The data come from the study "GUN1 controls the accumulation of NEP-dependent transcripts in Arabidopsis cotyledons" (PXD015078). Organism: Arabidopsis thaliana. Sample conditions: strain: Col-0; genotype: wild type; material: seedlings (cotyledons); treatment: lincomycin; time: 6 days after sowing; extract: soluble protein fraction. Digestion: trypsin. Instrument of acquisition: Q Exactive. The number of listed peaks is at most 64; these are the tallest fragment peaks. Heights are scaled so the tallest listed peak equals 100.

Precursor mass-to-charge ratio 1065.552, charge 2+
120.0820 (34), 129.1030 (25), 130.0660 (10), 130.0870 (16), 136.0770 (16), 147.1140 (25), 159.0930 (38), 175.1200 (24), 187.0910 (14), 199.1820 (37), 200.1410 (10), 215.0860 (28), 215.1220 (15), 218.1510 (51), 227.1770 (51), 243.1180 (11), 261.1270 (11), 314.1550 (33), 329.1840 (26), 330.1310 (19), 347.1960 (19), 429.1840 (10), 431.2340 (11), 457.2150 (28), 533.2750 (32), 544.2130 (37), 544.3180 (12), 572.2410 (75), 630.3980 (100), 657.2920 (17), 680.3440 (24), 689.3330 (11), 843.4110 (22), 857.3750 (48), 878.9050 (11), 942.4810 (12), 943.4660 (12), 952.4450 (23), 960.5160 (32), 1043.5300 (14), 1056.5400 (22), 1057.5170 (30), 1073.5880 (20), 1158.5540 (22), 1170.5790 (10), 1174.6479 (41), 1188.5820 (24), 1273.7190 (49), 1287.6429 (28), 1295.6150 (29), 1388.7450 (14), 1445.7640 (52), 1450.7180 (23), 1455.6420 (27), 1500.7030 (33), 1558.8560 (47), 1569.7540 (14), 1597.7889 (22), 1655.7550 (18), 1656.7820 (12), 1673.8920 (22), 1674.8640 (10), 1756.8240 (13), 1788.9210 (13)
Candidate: M[Oxidation]LVD[Dehydrated]DIGDVTITNDGATILR - 70%
Measured neutral mass: 2129.089 Da
Ion assignments:
175.1200,y1
243.1180,b2-H2O
261.1270,b2
329.1840,int ITN
457.2150,b4
572.2410,b5
630.3980,y6
857.3750,b8
960.5160,y9
1056.5400,precursor-H2O 2+
1170.5790,b11
1174.6479,y11
1273.7190,y12
1388.7450,y13
1445.7640,y14
1500.7030,b14
1558.8560,y15
1673.8920,y16